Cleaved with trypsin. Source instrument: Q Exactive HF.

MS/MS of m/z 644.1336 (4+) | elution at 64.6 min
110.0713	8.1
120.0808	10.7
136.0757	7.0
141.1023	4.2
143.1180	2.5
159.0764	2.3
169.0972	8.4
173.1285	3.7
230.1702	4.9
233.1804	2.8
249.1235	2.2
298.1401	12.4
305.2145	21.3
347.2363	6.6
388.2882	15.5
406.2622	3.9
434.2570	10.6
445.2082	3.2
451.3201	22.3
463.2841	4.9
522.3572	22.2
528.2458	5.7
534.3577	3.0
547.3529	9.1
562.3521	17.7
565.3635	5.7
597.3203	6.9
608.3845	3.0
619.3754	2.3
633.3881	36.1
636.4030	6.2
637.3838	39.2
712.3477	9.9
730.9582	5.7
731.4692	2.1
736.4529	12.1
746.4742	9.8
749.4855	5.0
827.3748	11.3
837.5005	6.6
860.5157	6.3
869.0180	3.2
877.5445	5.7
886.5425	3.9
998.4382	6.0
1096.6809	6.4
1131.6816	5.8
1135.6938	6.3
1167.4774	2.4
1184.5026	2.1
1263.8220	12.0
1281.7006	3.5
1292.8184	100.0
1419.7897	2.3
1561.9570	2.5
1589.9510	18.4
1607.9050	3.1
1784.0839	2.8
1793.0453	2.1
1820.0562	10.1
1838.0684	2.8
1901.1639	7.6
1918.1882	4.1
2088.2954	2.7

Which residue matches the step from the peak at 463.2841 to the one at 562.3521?
The spacing comes out at 99.0680. That corresponds to valine (V), residue mass 99.0684.

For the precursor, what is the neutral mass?
Subtract 1.00728 from the m/z and multiply the result by 4: 2572.505 Da.

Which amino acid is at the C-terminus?
It is lysine (K).

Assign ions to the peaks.
y1 (451.32), y2 (522.36), y3 (637.38), y4 (736.45), y5 (837.50), y9 (1281.70), b1 (406.26), b2 (463.28), b3 (562.35), b4 (633.39), b5 (746.47), b6 (860.52), b7 (1292.82), b9(2+) (730.96), b10 (1589.95), b11(2+) (869.02), b12 (1838.07), y3-H2O (619.38), b12-H2O (1820.06), a3 (534.36), a10 (1561.96), internal PA-CO (141.10), internal PA (169.10), internal FT (249.12), internal PAE (298.14), internal PAEF (445.21), internal NK[TMTpro] (547.35), internal AINK[TMTpro] (731.47), immonium F (120.08), whole tag (305.21)

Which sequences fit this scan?
[TMTpro]-TGVAINK[TMTpro]PAEFTVDAK[TMTpro] - 0.99

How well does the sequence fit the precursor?
The m/z should be 644.1334 in theory, so the error is +0.3 ppm.

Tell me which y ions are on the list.
y1, y2, y3, y4, y5 and y9.

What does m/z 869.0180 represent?
Identity of m/z 869.0180: b11(2+) - the first 11 residues (TGVAINKPAEF), charge 2+.

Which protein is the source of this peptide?
Filamin A (Flna, A0A8I5ZV49), residues 685 to 700.